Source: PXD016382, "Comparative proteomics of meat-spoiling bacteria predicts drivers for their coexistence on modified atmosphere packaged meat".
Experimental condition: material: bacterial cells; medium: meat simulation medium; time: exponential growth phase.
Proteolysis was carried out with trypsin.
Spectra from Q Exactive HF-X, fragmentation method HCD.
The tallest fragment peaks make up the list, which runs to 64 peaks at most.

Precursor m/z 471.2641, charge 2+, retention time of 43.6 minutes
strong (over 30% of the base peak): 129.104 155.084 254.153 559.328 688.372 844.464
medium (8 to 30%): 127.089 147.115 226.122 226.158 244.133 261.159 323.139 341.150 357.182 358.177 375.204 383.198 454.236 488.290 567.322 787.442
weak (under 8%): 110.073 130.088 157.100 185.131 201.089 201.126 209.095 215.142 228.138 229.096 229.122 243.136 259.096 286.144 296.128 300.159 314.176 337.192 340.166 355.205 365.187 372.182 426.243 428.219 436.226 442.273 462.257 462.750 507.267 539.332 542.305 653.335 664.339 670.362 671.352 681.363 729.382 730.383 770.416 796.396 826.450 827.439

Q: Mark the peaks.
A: y1 147.115, y2 261.159, y3 375.204, y4 488.290, y5 559.328, y6 688.372, y7 787.442, y8 844.464, b2 155.084, b3 254.153, b4 383.198, b5 454.236, b6 567.322, b7 681.363, y1-H2O 129.104, y1-NH3 130.088, y2-NH3 244.133, y3-NH3 358.177, y5-NH3 542.305, y6-H2O 670.362, y6-NH3 671.352, y7-NH3 770.416, y8-H2O 826.450, y8-NH3 827.439, b4-H2O 365.187, b5-H2O 436.226, b7-NH3 664.339, a2 127.089, a3 226.158, a4 355.205, a5 426.243, precursor-H2O^2 462.257, precursor-NH3^2 462.750, internal GV 157.100, internal AL 185.131, internal EA 201.089, internal VE-CO 201.126, internal LN 228.138, internal NN 229.096, internal VE 229.122, internal GVE 286.144, internal VEA 300.159, internal EAL 314.176, internal GVEA 357.182, internal EALN 428.219

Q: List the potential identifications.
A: PGVEALNNK
Posterior probability: 99%
Competing matches: none found

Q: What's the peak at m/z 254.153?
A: mz=254.153; ion=b3; description=the first 3 residues (PGV), charge 1+

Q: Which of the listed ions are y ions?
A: y1, y2, y3, y4, y5, y6, y7 and y8.